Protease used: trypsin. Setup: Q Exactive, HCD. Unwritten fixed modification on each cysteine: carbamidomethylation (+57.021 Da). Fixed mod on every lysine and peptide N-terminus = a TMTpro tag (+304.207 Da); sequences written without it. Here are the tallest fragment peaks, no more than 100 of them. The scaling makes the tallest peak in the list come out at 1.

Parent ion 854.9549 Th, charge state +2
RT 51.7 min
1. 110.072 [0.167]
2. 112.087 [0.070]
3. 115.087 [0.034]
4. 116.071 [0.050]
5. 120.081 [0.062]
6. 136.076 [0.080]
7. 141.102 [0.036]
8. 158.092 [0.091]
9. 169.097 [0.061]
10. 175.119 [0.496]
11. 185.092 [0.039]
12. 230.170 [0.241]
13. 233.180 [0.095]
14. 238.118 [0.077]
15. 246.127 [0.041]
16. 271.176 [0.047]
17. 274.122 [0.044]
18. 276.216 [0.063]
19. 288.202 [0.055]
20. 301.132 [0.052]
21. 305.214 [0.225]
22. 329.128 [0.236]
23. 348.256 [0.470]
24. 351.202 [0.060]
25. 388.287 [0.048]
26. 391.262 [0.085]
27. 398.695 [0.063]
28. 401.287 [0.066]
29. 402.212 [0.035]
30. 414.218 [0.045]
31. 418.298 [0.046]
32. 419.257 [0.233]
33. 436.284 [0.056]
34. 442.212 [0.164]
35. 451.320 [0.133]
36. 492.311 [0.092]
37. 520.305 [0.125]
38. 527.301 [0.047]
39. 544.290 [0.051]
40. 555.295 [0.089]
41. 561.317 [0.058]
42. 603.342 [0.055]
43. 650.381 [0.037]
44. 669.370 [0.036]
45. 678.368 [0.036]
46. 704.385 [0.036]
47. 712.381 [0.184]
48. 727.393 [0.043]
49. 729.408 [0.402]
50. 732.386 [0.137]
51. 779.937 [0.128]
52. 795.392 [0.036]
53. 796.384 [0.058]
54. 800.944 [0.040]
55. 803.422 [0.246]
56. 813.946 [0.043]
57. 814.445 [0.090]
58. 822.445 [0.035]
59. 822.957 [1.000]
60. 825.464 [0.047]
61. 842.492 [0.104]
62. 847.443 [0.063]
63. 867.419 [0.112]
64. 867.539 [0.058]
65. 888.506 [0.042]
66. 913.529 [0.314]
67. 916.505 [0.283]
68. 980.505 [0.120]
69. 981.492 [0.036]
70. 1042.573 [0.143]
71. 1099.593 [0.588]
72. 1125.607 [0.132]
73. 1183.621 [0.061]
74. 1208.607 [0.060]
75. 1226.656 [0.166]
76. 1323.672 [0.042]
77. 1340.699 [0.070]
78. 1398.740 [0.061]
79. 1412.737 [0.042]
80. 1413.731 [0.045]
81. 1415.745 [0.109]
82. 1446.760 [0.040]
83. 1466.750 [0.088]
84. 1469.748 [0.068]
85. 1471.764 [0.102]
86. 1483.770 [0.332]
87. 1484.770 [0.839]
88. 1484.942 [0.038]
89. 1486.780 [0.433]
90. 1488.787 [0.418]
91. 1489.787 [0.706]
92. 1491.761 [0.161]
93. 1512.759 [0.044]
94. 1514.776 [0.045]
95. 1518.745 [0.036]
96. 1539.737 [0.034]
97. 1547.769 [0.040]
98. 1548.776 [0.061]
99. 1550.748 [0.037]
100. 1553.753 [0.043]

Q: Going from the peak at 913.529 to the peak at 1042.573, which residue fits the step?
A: The spacing comes out at 129.044. That corresponds to glutamate (E), residue mass 129.043.

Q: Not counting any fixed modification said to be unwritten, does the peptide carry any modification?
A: The answer is yes: oxidation on M3.

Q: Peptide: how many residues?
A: The peptide is 12 residues long.

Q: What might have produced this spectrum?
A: NTM[Oxidation]EALPACLLR, probability 99%

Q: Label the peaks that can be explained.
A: 112.087 immonium R-NH3 | 158.092 y1-NH3+ | 175.119 y1+ | 271.176 y2-NH3+ | 288.202 y2+ | 305.214 whole tag | 329.128 int PAC | 391.262 a1+ | 401.287 y3+ | 419.257 b1+ | 442.212 int LPAC | 492.311 a2+ | 520.305 b2+ | 544.290 y4-NH3+ | 555.295 int PACLL | 561.317 y4+ | 603.342 b3-CH4SO+ | 712.381 y6-NH3+ | 729.408 y6+ | 732.386 b4-CH4SO+ | 796.384 b4+ | 803.422 b5-CH4SO+ | 822.957 parent-CH4SO++ | 825.464 y7-NH3+ | 842.492 y7+ | 867.419 b5+ | 913.529 y8+ | 916.505 b6-CH4SO+ | 980.505 b6+ | 1042.573 y9+ | 1125.607 y10-CH4SO+ | 1226.656 y11-CH4SO+